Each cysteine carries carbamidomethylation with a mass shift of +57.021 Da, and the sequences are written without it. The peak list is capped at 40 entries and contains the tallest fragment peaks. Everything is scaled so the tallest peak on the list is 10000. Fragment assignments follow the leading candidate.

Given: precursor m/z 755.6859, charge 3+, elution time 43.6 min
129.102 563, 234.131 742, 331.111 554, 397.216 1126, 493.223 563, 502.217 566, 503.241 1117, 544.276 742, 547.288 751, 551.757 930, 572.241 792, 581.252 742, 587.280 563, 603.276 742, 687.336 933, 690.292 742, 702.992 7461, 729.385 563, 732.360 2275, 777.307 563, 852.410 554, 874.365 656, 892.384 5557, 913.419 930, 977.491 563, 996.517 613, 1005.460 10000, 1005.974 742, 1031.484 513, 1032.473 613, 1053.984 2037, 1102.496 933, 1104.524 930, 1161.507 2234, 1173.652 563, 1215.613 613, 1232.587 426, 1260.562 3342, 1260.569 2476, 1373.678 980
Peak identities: 1005.46: y8, 702.99: y18(3+), 892.38: y7, 1260.57: b12, 732.36: y6, 1161.51: b11, 1053.98: y18(2+), 397.22: y3, 503.24: y8(2+), 1373.68: b13, 687.34: b13(2+), 913.42: y15(2+), 1104.52: y9, 572.24: b11-H2O(2+), 547.29: int(PSYAK), 544.28: y4, 581.25: b11(2+), 603.28: b6, 874.37: y7-H2O, 1032.47: b10, 129.10: y1-H2O
Best candidate: TGPPSYAKDDEVICTSFYSK, very high, 99%
PTMs: only the fixed ones | Formula: C100H149N23O35S | Precursor error: +2.3 ppm | Cleavages seen: 10 of 19 | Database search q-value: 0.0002 | Protein match: Laminin subunit alpha-2 (Lama2, Q60675) | Location: 182-201 | Protein's organism: Mus musculus

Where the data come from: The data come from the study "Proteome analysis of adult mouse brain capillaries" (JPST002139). The sample material stems from Mus musculus. The study sets up a method to isolate brain capillaries from a single mouse brain for proteomic analysis of the blood-brain barrier. This deposit holds the adult mouse data: brain capillary fractions and whole brain lysates, later compared with neonatal capillary fractions. Conditions of this sample: time: adult. Proteins were proteolysed with trypsin. Instrument used: TripleTOF 5600.